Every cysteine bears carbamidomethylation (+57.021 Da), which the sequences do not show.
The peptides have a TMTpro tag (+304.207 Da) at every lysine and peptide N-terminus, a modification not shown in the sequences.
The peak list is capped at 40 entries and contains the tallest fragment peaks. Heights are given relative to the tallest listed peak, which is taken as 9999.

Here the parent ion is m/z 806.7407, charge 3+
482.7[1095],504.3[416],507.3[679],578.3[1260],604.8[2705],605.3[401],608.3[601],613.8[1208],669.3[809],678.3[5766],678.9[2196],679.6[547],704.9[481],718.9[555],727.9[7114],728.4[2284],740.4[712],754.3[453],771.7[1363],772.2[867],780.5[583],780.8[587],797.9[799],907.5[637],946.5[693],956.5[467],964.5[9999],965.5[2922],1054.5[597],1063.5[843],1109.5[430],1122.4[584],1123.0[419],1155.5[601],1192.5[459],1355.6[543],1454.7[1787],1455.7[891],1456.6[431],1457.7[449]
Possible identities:
  LDSTGEFTAEVPTSATGQFR	good, 90%
Elemental formula: C99[13C]7H165N25[15N]2O37
Error: -1.3 ppm
Intensity explained: 70%
Bonds covered: 8 of 19
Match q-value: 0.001
Neutral mass: 2417.200 Da
Stretches of unproven order: L1-E6, P12-A15, G17-R20
Labelled peaks:
482.7[1095] = y9²⁺,504.3[416] = unassigned,507.3[679] = y4,578.3[1260] = b8²⁺,604.8[2705] = unassigned,605.3[401] = unassigned,608.3[601] = y5,613.8[1208] = b9²⁺,669.3[809] = b10-H2O²⁺,678.3[5766] = b10²⁺,678.9[2196] = unassigned,679.6[547] = unassigned,704.9[481] = unassigned,718.9[555] = b11-H2O²⁺,727.9[7114] = b11²⁺,728.4[2284] = unassigned,740.4[712] = unassigned,754.3[453] = unassigned,771.7[1363] = unassigned,772.2[867] = unassigned,780.5[583] = unassigned,780.8[587] = unassigned,797.9[799] = unassigned,907.5[637] = b6,946.5[693] = y9-H2O,956.5[467] = b16²⁺,964.5[9999] = y9,965.5[2922] = y9 M+1,1054.5[597] = b7,1063.5[843] = y10,1109.5[430] = unassigned,1122.4[584] = unassigned,1123.0[419] = unassigned,1155.5[601] = b8,1192.5[459] = y11,1355.6[543] = b10,1454.7[1787] = b11,1455.7[891] = b11 M+1,1456.6[431] = unassigned,1457.7[449] = unassigned

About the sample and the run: The sample comes from Streptomyces formicae. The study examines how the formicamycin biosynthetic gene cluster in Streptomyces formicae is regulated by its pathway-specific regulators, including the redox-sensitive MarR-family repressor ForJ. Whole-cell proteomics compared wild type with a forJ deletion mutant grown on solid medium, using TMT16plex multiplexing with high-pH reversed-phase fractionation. Sample conditions: material: whole-cell biomass; medium: SFM agar; time: 5 days growth. Protease used: trypsin. The spectra come from Orbitrap Eclipse, and fragmentation was by CID. Fragment tolerance: 0.5 m/z.